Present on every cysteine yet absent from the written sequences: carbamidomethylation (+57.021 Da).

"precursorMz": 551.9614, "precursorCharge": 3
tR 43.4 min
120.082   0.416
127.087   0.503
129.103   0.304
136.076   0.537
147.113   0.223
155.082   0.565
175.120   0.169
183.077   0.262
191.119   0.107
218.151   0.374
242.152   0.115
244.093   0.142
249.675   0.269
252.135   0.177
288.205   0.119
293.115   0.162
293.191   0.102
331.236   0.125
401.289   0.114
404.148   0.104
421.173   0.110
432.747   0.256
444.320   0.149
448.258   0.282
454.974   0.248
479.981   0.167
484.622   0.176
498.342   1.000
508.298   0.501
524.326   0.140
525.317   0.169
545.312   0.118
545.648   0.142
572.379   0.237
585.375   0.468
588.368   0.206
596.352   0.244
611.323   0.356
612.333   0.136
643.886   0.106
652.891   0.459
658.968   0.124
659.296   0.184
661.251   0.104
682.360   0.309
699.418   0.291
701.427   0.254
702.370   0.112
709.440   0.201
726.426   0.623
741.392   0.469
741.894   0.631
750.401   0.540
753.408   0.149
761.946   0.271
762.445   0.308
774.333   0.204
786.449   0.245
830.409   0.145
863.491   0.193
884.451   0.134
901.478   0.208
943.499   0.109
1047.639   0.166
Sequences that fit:
* GPPPVYAADSNSPLLR | high
PTMs: none
Calculated mass: 1652.8522 Da
Error: +6.1 ppm
Explained intensity: 46%
Bond coverage: 13 of 15
Taxon: Homo sapiens
Neutral mass: 1652.862 Da
Residues whose order the peaks leave open: G1-P2, P4-V5
Ion assignments: 498.342 y4; 741.894 y14-NH3^2+; 155.082 b2; 750.401 y14^2+; 136.076 imm. Y; 127.087 a2; 741.392 y14-H2O^2+; 585.375 y5; 611.323 b6; 682.360 b7; 699.418 y6; 448.258 b5; 249.675 y4^2+; 786.449 y7; 901.478 y8; 252.135 b3; 175.120 y1; 884.451 y8-NH3; 288.205 y2; 401.289 y3; 421.173 internal-YAAD; 293.191 y5^2+

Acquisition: This one is from Homo sapiens. Fragmentation = HCD.